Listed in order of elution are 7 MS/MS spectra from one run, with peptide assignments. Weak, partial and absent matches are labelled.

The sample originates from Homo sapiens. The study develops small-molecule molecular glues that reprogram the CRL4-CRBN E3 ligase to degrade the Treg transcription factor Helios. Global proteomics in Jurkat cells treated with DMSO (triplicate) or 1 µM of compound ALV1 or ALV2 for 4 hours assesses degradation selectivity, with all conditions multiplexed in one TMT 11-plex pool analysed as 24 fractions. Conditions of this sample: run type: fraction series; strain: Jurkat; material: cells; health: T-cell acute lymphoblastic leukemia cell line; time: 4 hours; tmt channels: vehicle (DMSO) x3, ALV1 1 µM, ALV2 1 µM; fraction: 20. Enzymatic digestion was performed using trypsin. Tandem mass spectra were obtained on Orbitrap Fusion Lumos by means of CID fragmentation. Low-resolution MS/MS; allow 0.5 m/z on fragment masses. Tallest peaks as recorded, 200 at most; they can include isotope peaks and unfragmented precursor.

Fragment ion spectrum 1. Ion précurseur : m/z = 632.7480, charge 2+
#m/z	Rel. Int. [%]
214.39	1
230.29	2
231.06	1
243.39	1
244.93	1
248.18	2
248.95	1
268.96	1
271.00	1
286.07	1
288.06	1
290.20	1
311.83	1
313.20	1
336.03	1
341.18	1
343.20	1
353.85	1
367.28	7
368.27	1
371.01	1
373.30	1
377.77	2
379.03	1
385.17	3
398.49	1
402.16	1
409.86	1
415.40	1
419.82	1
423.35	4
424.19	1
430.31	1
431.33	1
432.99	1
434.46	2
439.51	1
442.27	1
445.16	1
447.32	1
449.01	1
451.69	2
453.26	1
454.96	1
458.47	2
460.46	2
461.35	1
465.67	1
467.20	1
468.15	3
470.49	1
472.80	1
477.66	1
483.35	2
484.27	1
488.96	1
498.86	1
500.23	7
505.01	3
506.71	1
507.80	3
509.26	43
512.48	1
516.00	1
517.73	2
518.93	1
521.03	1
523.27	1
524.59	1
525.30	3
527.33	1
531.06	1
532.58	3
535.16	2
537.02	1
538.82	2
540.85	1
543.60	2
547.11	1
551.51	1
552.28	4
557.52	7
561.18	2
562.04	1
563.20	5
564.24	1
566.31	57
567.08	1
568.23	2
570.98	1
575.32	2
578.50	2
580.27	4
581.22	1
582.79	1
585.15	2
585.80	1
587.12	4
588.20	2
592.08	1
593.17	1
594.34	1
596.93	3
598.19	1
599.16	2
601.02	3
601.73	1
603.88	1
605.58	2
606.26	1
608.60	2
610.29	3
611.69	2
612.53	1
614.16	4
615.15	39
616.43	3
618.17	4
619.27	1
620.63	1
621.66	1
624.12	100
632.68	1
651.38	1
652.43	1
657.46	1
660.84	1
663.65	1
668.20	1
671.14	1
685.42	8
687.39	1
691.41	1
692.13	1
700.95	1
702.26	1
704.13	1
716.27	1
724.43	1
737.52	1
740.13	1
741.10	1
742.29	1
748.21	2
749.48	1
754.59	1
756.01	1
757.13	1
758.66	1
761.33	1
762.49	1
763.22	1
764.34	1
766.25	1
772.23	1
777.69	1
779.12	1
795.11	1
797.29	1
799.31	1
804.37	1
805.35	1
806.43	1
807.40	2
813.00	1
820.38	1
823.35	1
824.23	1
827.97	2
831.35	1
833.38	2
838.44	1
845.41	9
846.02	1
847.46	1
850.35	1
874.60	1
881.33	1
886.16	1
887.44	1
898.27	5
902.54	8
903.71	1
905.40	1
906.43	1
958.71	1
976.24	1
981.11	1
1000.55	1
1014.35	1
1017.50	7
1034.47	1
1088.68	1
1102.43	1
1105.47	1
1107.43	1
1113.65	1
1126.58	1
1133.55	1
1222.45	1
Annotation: 580.27 y5 | 898.27 y8 | 367.28 b1 | 525.30 b3 | 685.42 b4 | 845.41 b5 | 902.54 b6 | 1017.50 b7 | 509.26 b7++ | 566.31 b8++ | 563.20 y5-NH3 | 624.12 precursor-H2O++ | 368.27 b1 isotope | 564.24 y5-NH3 isotope | 581.22 y5 isotope | 903.71 b6 isotope
Match: (+229.16)-HTGC(+57.02)C(+57.02)GDND (0.99)
Bond coverage: 7 of 8
Specificity: one end was not made by the enzyme
Residues the ladder does not order: T2-G3

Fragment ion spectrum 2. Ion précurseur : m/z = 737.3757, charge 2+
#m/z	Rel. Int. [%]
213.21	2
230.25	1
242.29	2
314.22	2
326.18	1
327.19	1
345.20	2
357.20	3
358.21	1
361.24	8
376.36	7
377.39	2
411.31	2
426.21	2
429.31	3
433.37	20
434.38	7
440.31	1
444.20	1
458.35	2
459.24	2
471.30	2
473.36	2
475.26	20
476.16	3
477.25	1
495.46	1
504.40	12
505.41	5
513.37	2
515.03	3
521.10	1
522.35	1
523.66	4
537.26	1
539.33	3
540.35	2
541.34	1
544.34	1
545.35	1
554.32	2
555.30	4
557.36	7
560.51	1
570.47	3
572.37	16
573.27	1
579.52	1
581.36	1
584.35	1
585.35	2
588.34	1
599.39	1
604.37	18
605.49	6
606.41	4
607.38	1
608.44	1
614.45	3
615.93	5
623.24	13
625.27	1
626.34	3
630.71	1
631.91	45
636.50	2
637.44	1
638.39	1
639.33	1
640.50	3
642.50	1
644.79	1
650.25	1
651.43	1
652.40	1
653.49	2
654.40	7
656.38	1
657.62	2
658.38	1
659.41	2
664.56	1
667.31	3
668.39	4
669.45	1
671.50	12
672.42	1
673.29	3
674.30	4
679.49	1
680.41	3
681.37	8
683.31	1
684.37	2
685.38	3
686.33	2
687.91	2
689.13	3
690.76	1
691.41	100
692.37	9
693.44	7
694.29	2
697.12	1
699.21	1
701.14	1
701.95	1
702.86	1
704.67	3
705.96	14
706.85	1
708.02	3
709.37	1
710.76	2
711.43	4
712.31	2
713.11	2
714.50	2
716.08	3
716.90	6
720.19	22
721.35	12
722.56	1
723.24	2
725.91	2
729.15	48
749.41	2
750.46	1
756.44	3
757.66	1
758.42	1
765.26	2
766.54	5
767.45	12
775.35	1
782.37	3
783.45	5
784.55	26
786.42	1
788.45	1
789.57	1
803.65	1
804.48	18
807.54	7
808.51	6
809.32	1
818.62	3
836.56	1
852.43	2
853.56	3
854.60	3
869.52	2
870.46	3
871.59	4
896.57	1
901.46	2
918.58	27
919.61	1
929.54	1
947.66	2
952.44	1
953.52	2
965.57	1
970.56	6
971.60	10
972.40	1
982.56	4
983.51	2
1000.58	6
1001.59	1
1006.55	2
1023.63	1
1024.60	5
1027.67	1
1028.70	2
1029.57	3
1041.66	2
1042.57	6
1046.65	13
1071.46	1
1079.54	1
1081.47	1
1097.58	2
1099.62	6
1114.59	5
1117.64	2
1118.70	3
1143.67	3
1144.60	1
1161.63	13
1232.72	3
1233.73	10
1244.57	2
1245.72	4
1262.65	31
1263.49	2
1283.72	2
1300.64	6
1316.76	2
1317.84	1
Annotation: 376.36 y1 | 433.37 y2 | 807.54 y6 | 1232.72 y9 | 242.29 b2 | 357.20 b3 | 667.31 b5 | 782.37 b6 | 1099.62 y8-H2O | 504.40 y3 or b4 | 358.21 b3 isotope | 377.39 y1 isotope | 434.38 y2 isotope
Match: LQDFYDSTAGK(+229.16) (0.90)
Bond coverage: 6 of 10
Residues the ladder does not order: L1-Q2, F4-Y5, S7-A9

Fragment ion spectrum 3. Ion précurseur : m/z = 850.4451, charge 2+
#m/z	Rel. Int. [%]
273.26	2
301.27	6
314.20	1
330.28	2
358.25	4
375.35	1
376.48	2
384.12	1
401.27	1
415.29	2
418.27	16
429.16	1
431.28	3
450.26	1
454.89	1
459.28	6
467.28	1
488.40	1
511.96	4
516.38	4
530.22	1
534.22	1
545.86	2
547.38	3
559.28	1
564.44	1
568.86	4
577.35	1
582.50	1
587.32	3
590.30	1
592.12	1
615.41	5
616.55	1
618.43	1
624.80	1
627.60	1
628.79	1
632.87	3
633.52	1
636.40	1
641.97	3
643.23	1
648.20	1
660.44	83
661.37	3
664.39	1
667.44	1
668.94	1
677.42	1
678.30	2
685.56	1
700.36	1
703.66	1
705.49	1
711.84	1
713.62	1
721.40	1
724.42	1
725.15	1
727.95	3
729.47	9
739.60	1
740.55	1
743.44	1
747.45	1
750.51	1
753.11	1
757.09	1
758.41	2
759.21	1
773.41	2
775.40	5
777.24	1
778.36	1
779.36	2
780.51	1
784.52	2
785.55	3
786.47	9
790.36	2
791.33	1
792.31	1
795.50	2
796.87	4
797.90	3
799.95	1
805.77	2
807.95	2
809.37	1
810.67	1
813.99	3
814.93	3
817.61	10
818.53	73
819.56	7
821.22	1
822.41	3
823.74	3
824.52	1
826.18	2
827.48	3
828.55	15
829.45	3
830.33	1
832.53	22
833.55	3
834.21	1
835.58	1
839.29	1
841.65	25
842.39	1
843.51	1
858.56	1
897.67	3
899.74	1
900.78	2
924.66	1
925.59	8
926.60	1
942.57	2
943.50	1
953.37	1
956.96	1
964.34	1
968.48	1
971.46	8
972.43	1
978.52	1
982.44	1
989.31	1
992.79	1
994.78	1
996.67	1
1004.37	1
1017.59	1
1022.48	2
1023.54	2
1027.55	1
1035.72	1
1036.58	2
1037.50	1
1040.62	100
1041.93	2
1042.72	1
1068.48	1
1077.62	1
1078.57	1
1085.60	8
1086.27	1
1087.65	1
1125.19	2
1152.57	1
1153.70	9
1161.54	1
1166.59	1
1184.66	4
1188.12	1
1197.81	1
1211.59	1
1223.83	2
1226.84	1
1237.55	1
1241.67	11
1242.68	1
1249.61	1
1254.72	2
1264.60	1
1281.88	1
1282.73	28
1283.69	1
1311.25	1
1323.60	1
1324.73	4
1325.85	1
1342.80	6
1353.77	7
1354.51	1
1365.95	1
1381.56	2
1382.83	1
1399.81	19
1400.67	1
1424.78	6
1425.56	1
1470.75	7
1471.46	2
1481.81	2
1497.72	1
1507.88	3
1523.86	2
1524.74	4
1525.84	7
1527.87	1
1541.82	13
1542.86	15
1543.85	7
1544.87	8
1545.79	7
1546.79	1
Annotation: 418.27 y4 | 547.38 y5 | 660.44 y6 | 775.40 y7 | 1085.60 y10 | 1184.66 y11 | 1241.67 y12 | 1342.80 y13 | 1399.81 y14 | 301.27 b1 | 358.25 b2 | 459.28 b3 | 516.38 b4 | 615.41 b5 | 925.59 b8 | 1040.62 b9 | 1153.70 b10 | 1282.73 b11 | 1353.77 b12 | 1424.78 b13 | 1525.84 b14 | 758.41 y7-NH3 | 971.46 y9-NH3 | 1324.73 y13-H2O | 1023.54 b9-NH3 | 1507.88 b14-H2O | 273.26 a1 | 431.28 a3 | 897.67 a8 | 841.65 precursor-H2O++ | 616.55 b5 isotope | 661.37 y6 isotope | 926.60 b8 isotope | 972.43 y9-NH3 isotope | 1242.68 y12 isotope | 1283.69 b11 isotope | 1325.85 y13-H2O isotope | 1400.67 y14 isotope
Match: (+229.16)-AGTGVD(-18.01)NVDLEAATR (0.90)
Bond coverage: 12 of 14
Residues the ladder does not order: D6-V8

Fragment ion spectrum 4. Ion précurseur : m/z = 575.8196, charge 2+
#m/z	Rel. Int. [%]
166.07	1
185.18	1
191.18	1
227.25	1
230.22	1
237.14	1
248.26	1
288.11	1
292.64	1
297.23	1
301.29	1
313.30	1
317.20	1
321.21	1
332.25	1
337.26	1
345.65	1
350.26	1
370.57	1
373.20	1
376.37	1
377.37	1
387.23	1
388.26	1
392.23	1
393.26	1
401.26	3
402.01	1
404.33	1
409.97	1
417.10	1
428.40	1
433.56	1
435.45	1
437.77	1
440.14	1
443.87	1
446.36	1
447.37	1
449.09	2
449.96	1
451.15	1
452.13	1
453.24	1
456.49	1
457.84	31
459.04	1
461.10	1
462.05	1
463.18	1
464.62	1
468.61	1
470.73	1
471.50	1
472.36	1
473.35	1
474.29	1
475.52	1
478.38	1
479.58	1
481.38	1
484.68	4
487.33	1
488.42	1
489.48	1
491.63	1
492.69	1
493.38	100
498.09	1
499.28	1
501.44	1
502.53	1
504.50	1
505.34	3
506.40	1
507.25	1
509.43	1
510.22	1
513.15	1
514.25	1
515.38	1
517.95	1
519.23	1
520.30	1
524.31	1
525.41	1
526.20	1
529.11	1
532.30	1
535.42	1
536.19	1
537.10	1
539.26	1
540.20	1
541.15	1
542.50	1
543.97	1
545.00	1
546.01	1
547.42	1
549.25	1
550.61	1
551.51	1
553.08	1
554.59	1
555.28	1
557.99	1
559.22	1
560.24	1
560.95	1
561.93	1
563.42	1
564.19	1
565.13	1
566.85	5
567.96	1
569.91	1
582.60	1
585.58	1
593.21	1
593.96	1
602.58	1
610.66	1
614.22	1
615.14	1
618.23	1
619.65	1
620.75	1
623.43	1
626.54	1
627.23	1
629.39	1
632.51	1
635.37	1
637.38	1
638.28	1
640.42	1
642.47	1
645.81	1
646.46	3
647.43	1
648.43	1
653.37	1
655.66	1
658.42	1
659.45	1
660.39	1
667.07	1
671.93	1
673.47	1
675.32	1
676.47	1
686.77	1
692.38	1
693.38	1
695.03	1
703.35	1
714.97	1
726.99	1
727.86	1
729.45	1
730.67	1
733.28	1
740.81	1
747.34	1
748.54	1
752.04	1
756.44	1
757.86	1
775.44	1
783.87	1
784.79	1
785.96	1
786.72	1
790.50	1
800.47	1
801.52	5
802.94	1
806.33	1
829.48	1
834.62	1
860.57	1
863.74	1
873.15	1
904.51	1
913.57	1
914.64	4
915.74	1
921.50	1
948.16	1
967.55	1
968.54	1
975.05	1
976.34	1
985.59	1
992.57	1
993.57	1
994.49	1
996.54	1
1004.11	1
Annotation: 646.46 y6 | 505.34 b3 | 801.52 b6 | 914.64 b7 | 566.85 precursor-H2O++ | 506.40 b3 isotope | 647.43 y6 isotope | 915.74 b7 isotope
Match: (+229.16)-SSTPAQLAF (0.90)
Bond coverage: 3 of 8
Specificity: one end was not made by the enzyme
Residues the ladder does not order: S1-T3, P4-Q6, A8-F9

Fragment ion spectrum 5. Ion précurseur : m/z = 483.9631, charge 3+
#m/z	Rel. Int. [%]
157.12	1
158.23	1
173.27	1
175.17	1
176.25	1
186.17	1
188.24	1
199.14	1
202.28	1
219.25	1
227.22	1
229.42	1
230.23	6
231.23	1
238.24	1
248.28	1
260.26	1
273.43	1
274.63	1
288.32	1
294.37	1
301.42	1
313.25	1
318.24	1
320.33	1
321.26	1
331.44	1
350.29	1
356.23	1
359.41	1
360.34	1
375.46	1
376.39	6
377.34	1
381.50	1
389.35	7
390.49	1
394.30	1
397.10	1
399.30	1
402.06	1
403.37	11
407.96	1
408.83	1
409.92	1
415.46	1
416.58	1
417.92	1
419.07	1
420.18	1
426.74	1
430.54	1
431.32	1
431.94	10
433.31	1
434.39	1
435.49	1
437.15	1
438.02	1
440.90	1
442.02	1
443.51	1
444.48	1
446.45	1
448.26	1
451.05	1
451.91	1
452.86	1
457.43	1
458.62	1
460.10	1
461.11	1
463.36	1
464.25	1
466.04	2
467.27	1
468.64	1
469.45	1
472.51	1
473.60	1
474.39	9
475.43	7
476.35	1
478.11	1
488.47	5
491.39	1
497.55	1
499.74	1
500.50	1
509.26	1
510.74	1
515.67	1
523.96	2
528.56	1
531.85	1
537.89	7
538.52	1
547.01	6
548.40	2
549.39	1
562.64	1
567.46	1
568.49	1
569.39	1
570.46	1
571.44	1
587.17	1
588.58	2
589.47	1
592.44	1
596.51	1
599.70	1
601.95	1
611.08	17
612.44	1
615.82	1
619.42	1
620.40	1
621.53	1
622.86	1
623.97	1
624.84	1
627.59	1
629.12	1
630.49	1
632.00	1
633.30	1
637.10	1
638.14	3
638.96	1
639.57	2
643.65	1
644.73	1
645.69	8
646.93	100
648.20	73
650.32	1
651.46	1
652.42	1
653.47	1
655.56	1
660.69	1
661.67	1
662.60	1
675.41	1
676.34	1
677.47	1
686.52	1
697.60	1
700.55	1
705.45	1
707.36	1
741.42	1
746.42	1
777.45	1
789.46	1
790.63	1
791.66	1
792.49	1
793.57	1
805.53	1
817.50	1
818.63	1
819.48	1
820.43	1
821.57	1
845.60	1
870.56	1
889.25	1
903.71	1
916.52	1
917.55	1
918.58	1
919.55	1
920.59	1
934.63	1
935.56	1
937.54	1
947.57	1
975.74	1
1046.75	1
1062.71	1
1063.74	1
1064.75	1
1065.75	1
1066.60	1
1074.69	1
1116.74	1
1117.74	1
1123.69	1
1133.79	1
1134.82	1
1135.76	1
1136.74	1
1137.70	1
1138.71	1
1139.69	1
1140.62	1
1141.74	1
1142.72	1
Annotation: 611.08 y6++ | 431.94 b5++ | 488.47 b6++
Match: EVM(+15.99)EK(+229.16)LVK(+229.16) (0.75)

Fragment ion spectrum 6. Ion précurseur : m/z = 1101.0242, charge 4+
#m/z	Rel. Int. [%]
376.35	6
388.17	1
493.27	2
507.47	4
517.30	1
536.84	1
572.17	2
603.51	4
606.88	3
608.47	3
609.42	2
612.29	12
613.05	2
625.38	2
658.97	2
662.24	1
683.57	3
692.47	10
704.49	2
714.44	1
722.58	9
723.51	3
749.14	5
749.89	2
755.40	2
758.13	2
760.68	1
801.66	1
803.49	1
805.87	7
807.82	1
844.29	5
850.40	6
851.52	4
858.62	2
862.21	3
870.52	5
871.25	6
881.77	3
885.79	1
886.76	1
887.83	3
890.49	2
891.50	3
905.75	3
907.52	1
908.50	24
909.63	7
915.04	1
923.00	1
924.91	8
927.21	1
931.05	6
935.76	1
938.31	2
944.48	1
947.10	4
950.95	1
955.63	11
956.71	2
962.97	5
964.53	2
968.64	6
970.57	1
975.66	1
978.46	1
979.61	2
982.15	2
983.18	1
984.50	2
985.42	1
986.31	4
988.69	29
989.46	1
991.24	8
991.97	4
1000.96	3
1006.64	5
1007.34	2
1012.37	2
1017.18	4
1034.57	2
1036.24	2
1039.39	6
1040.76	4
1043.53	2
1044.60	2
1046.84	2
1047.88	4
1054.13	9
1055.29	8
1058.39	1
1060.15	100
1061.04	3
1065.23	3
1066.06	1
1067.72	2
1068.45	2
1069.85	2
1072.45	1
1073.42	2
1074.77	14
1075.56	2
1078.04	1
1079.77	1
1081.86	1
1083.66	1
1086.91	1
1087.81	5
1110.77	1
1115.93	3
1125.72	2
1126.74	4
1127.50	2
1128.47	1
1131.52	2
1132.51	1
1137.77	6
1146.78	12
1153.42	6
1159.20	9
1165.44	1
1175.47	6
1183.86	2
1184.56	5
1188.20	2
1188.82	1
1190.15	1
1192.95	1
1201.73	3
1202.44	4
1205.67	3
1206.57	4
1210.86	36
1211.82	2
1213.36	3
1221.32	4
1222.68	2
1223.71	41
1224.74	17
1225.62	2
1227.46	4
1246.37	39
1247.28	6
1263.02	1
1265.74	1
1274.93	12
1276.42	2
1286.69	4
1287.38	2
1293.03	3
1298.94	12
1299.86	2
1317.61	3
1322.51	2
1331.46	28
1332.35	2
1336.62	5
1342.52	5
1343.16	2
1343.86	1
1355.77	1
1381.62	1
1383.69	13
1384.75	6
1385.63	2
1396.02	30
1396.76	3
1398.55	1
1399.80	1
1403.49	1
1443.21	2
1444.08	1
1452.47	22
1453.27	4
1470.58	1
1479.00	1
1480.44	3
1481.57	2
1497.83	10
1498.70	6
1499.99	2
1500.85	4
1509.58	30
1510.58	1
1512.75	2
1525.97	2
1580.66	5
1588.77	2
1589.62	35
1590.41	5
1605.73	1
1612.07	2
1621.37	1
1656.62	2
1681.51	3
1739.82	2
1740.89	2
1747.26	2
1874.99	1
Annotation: 376.35 y1 | 507.47 y2 | 608.47 y3 | 722.58 y4 | 908.50 y6 | 1126.74 y8 | 1223.71 y9 | 1383.69 y10 | 692.47 y10++ | 1497.83 y11 | 955.63 y15++ | 991.24 y16++ | 1213.36 y22++ | 1286.69 y23++ | 988.69 b17++ | 1074.77 b19++ | 1146.78 b21++ | 1210.86 b23++ | 1246.37 b24++ | 1274.93 b25++ | 1331.46 b26++ | 1396.02 b27++ | 1452.47 b28++ | 1509.58 b29++ | 1589.62 b30++ | 1681.51 b32++ | 704.49 y4-H2O | 1205.67 y9-H2O | 968.64 b8-NH3 | 612.29 y9++ or b4-H2O | 723.51 y4 isotope | 909.63 y6 isotope | 1224.74 y9 isotope | 1384.75 y10 isotope | 1498.70 y11 isotope
Match: (+229.16)-SALEAGQVSSALTC(+57.02)HSFGDGSGAAGLELNC(+57.02)PSMGENTMK(+229.16) at M+1 (0.90) or (+229.16)-SALEAGQ(+0.98)VSSALTC(+57.02)HSFGDGSGAAGLELNC(+57.02)PSMGENTMK(+229.16) (0.10)
A deamidated peptide is hard to tell from a heavier isotope of the unmodified one.
Bond coverage: 19 of 38
Residues the ladder does not order: S1-S16, G18-D19, G20-S21, G22-A23, G34-E35

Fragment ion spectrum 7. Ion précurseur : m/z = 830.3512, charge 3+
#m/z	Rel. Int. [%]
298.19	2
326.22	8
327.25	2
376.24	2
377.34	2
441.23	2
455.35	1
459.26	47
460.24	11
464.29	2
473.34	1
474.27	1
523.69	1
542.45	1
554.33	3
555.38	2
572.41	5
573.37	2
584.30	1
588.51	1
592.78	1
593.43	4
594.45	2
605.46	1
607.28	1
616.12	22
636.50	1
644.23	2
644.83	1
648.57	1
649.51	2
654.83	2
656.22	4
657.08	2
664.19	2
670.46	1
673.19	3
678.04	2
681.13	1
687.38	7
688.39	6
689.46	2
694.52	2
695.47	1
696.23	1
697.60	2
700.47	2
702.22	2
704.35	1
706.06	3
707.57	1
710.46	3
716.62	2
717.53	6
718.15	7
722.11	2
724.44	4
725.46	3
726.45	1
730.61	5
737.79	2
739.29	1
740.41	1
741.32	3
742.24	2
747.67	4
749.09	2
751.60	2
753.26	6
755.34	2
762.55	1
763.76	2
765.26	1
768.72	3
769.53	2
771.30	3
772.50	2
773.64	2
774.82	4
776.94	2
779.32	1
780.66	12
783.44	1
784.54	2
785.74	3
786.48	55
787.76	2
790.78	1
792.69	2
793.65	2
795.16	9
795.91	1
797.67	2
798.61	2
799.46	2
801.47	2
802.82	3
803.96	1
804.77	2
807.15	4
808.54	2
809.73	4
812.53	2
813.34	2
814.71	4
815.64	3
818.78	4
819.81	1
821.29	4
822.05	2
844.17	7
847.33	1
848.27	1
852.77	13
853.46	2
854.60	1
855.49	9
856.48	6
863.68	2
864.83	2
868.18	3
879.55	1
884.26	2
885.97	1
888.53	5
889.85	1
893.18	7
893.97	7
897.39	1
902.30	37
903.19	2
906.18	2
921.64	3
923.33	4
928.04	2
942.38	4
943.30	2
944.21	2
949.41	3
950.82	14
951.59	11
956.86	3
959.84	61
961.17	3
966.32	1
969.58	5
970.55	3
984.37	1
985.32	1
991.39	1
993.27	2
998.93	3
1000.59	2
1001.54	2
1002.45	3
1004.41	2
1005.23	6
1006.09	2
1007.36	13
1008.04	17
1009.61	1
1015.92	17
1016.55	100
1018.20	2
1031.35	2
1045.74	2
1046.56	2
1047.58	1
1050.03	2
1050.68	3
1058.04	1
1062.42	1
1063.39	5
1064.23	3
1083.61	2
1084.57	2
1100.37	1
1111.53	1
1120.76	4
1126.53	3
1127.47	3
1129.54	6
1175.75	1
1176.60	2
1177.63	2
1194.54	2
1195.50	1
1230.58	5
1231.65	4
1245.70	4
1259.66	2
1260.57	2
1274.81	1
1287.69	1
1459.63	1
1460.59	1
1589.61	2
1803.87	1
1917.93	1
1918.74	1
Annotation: 459.26 y4 | 572.41 y5 | 687.38 y6 | 786.48 y7 | 593.43 b3 | 724.44 b4 | 855.49 b5 | 969.58 b6 | 1083.61 b7 | 1230.58 b8 | 616.12 b8++ | 795.16 b12++ | 852.77 b13++ | 902.30 b14++ | 959.84 b15++ | 1015.92 b16++ | 441.23 y4-H2O | 554.33 y5-H2O | 460.24 y4 isotope | 573.37 y5 isotope | 594.45 b3 isotope | 725.46 b4 isotope | 856.48 b5 isotope | 970.55 b6 isotope | 1084.57 b7 isotope | 1231.65 b8 isotope
Match: (+229.16)-FSEMMNNM(+15.99)GGDEDVDLPEVD (0.95)
Bond coverage: 11 of 19
Specificity: one end was not made by the enzyme
Residues the ladder does not order: F1-E3, G9-E12, P17-D20